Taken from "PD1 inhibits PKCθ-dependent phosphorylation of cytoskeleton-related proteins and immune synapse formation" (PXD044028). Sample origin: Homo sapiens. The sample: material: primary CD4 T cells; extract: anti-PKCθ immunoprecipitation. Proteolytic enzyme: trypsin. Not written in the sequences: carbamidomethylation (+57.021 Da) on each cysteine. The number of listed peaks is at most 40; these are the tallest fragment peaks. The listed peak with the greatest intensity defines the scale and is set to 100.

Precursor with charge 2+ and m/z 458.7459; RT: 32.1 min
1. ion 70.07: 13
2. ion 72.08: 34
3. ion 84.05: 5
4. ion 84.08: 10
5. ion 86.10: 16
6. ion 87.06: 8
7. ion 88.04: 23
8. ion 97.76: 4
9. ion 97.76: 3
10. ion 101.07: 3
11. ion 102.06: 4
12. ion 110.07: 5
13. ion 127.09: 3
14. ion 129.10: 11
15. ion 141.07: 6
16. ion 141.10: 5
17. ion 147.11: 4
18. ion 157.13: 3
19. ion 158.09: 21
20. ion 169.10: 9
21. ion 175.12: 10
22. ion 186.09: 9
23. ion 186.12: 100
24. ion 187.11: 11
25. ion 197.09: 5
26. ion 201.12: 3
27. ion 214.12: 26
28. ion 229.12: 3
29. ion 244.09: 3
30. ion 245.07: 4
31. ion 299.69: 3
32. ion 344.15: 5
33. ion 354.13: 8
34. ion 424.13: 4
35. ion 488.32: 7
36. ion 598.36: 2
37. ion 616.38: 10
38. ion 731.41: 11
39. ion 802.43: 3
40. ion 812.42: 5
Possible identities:
#1 NADQSLIR, secure, 99%
Molecular formula: C37H65N13O14; Calculated monoisotopic mass: 915.4774 Da; Mass error: -0.2 ppm; Explained intensity: 30%; Cleavages seen: 4 of 7; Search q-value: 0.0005; Protein: Dedicator of cytokinesis protein 8 (DOCK8, Q8NF50); Residues: 1306-1313; Protein's organism: Homo sapiens; Observed mass: 915.477 Da; Stretches of unproven order: N1-A2, S5-I7
Peaks accounted for: 84.05 = imm. Q-17; 86.10 = imm. L/I; 87.06 = a1; 88.04 = imm. D; 101.07 = imm. Q; 158.09 = a2; 175.12 = y1; 186.09 = b2; 299.69 = y5-18^2; 488.32 = y4; 598.36 = y5-18; 616.38 = y5; 731.41 = y6